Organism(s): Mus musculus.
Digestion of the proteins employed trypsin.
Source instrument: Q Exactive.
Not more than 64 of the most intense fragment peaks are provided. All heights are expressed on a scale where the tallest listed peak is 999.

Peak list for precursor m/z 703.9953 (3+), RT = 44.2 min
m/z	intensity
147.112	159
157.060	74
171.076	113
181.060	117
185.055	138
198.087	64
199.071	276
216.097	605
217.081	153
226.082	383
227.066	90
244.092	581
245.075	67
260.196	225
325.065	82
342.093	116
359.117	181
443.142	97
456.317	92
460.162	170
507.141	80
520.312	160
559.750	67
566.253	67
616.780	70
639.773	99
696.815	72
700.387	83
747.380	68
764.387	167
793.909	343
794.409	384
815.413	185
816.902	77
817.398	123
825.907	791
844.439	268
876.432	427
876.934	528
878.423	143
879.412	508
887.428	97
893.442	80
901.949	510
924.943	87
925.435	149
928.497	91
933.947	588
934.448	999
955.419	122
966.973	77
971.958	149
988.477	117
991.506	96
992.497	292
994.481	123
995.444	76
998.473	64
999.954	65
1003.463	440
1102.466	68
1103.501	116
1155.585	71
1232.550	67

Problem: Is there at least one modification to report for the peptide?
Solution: Yes, as follows: oxidation on M14.

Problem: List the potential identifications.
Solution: {"NEDTPNRQYLDEDM[Oxidation]LLK": "firm, 99%"}

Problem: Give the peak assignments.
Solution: 934.448 -> y15++ isotope; 825.907 -> y13++; 216.097 -> a2; 933.947 -> y15++; 244.092 -> b2; 876.934 -> y14++ isotope; 901.949 -> y15-CH4SO++; 879.412 -> y7; 876.432 -> y14++; 794.409 -> y13-CH4SO++ isotope; 226.082 -> b2-H2O; 793.909 -> y13-CH4SO++; 992.497 -> y8; 199.071 -> internal DT-H2O; 844.439 -> y14-CH4SO++; 260.196 -> y2; 815.413 -> y7-CH4SO; 359.117 -> b3; 460.162 -> b4; 764.387 -> y6; 520.312 -> y4; 147.112 -> y1; 217.081 -> internal DT; 925.435 -> y15-NH3++; 817.398 -> y13-NH3++; 955.419 -> b8; 342.093 -> b3-NH3; 443.142 -> b4-NH3; 456.317 -> y4-CH4SO; 928.497 -> y8-CH4SO; 227.066 -> b2-NH3; 924.943 -> y15-H2O++; 700.387 -> y6-CH4SO; 507.141 -> internal DEDM[Oxidation]; 816.902 -> y13-H2O++; 245.075 -> internal ED; 559.750 -> b9++; 998.473 -> y16++

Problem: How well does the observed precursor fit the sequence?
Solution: m/z (calc) = 703.9968; error = -2.1 ppm.